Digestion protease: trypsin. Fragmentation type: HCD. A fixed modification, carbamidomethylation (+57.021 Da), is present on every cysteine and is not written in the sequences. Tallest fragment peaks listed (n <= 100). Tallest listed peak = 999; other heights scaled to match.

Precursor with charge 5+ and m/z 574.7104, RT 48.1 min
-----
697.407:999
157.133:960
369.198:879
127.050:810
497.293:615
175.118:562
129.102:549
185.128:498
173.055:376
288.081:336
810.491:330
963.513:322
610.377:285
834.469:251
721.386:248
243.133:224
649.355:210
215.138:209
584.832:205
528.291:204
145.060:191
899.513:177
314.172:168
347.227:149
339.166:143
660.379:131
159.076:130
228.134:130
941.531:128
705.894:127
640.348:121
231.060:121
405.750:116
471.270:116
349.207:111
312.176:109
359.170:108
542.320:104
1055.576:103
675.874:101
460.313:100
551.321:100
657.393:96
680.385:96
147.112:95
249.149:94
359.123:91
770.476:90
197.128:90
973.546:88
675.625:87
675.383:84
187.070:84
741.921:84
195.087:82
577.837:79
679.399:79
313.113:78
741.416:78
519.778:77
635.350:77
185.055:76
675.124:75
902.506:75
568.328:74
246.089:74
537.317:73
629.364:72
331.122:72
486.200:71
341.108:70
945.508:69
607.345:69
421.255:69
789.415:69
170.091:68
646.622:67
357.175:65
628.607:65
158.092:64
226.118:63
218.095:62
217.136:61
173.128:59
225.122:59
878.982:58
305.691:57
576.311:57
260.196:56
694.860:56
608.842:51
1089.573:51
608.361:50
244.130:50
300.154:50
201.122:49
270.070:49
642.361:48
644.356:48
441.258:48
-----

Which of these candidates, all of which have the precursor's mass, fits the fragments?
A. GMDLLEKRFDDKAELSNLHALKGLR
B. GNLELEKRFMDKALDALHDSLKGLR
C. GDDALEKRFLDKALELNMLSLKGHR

Answer: C

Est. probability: 99%
Marked peaks: 145.060 (a2); 157.133 (int AL-CO); 158.092 (y1-NH3); 159.076 (int DA-CO); 173.055 (b2); 173.128 (int LS-CO); 175.118 (y1); 185.128 (int AL); 187.070 (int DA); 195.087 (int GH); 201.122 (int LS); 215.138 (int LE-CO); 218.095 (int NM-CO); 225.122 (int LE-H2O); 228.134 (int LN); 231.060 (int DD); 243.133 (int LE); 244.130 (int DK); 246.089 (int NM); 249.149 (y4++); 270.070 (b3-H2O); 288.081 (b3); 300.154 (int DAL); 305.691 (y5++); 312.176 (y2); 314.172 (int ALE); 339.166 (int ELN-H2O); 341.108 (b4-H2O); 349.207 (y6++); 357.175 (int ELN); 369.198 (y3); 405.750 (y7++); 471.270 (y8++); 497.293 (y4); 519.778 (y9-NH3++); 528.291 (y9++); 584.832 (y10++); 610.377 (y5); 640.348 (y11-H2O++); 649.355 (y11++); 679.399 (y6-H2O); 680.385 (y6-NH3); 694.860 (b12++); 697.407 (y6); 705.894 (y12++); 741.416 (y13++); 741.921 (y13++ iso1); 810.491 (y7); 941.531 (y8); 1055.576 (y9)